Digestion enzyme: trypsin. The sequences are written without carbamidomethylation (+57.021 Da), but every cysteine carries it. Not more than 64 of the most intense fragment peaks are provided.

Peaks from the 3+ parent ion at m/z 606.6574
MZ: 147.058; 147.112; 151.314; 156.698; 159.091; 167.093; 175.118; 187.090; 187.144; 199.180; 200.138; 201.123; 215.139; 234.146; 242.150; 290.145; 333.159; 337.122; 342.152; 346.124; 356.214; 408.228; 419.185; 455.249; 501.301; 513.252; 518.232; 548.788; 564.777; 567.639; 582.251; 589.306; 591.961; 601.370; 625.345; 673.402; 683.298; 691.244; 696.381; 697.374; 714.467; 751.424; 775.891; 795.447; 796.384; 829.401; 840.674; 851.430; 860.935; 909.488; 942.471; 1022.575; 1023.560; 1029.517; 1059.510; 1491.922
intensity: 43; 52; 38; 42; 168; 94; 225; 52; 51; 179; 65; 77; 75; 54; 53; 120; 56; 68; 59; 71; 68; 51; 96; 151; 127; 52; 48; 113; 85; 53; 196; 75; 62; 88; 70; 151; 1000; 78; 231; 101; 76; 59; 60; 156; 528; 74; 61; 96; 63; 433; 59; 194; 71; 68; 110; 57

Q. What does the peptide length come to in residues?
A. 16 residues long.

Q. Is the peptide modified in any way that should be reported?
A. Nope.

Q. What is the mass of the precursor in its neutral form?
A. 1816.950 Da. Working: subtract the proton mass 1.00728 from the m/z, then multiply by 3.

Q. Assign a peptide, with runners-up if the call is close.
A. FGHLGLAVNLITYEDR
Match confidence: 0.99

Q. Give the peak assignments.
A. 175.118 -> y1, 290.145 -> y2, 419.185 -> y3, 582.251 -> y4, 683.298 -> y5, 796.384 -> y6, 342.152 -> b3, 625.345 -> b6, 696.381 -> b7, 795.447 -> b8, 909.488 -> b9, 1022.575 -> b10, 187.090 -> b2-H2O, 187.144 -> int IT-CO, 215.139 -> int IT, 242.150 -> int GLA